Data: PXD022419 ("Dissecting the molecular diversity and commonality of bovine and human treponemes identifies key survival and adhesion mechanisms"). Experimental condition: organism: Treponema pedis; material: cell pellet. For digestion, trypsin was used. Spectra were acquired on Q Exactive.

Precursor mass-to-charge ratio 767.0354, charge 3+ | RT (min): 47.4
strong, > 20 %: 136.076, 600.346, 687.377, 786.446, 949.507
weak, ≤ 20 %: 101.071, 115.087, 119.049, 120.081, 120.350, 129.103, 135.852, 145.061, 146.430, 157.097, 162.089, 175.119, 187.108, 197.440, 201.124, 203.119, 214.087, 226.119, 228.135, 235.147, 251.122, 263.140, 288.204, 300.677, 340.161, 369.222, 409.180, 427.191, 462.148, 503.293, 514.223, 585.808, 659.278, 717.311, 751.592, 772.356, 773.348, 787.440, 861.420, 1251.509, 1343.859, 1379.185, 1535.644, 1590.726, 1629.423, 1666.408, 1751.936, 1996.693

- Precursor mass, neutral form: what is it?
  2298.084 Da, obtained as 3 × (m/z − 1.00728).

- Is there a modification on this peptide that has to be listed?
  Negative.

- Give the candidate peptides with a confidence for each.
  #1 SPQNSYLSGSDDVYVSPSQIR	99%

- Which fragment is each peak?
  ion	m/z
Q immonium	101.071
Y immonium	136.076
int(SG)	145.061
a2	157.097
y1	175.119
int(VS)	187.108
int(LS)	201.124
int(PQ)	226.119
int(VY)	263.140
y2	288.204
y5^2+	300.677
int(PQN)	340.161
b4-H2O	409.180
b4	427.191
y4	503.293
b5	514.223
y5	600.346
b6-H2O	659.278
y6	687.377
b7-H2O	772.356
b7-NH3	773.348
y7	786.446
y8	949.507
b12	1251.509

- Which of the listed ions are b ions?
  b4, b5 and b12.

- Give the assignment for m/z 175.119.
  m/z 175.119 is due to y1, that is, the last residue (R), charge 1+.

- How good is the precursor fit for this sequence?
  By calculation the m/z is 767.0327, which means an error of +3.5 ppm.